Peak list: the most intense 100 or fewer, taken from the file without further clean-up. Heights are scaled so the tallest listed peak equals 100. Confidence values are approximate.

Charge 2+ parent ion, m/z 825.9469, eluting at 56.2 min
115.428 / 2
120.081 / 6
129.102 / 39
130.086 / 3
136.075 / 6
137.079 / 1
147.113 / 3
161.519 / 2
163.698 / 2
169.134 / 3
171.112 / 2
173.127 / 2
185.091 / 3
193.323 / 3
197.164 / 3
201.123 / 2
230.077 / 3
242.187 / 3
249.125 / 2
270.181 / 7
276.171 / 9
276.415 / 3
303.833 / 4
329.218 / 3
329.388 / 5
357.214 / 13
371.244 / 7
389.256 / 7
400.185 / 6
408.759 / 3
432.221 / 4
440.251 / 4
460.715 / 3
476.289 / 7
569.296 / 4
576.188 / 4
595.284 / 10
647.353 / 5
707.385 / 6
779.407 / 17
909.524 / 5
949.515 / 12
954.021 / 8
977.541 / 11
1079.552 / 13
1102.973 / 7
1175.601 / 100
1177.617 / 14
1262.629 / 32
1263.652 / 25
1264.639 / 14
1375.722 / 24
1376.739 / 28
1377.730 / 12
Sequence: FKLSPEGIAIYAE(+57.02)R, moderate
Measured neutral mass: 1649.879 Da
Annotated peaks: 120.081 is immonium F | 136.075 is immonium Y | 137.079 is immonium Y 13C | 171.112 is int(GI) | 173.127 is int(LS-28) | 185.091 is int(SP) | 201.123 is int(LS) | 242.187 is int(KL) | 276.171 is b2 | 329.218 is int(KLS) | 371.244 is b3-18 | 389.256 is b3 | 432.221 is y3 | 476.289 is b4 | 595.284 is y4 | 779.407 is y6 | 949.515 is y8 | 1175.601 is y10 | 1262.629 is y11 | 1375.722 is y12

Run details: The sample was obtained from Candida albicans. Sample conditions: strain: T0; genotype: wild type; material: cells; medium: YPD; time: exponential phase (OD 1.0-1.5). The protease here was trypsin. Instrument | Q Exactive.